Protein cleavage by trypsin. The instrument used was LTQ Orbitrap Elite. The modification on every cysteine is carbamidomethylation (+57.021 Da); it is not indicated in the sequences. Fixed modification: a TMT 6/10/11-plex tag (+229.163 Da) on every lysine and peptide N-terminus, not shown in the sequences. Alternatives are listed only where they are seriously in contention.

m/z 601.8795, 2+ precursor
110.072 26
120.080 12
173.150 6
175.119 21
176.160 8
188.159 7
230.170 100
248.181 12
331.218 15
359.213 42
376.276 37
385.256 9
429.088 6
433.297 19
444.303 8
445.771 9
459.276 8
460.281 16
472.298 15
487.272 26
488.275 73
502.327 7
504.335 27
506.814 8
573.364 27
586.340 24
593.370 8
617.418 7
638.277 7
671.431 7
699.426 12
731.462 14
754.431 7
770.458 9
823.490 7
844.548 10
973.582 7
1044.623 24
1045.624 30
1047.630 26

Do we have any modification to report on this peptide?
No, nothing to report.

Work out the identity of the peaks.
m/z 376.276: y1
m/z 433.297: y2
m/z 504.335: y3
m/z 617.418: y4
m/z 731.462: y5
m/z 844.548: y6
m/z 359.213: b1
m/z 472.298: b2
m/z 586.340: b3
m/z 699.426: b4
m/z 770.458: b5
m/z 331.218: a1
m/z 444.303: a2
m/z 671.431: a4
m/z 593.370: precursor-NH3++
m/z 230.170: tag ion

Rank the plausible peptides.
ELNLAGK (0.99)

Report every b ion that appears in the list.
b1, b2, b3, b4 and b5.

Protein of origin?
CST complex subunit CTC1 (Ctc1, A0A8I6AE77), residues 230 to 236 (not unique: other genes encoding it, 1).

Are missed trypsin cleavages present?
There are none.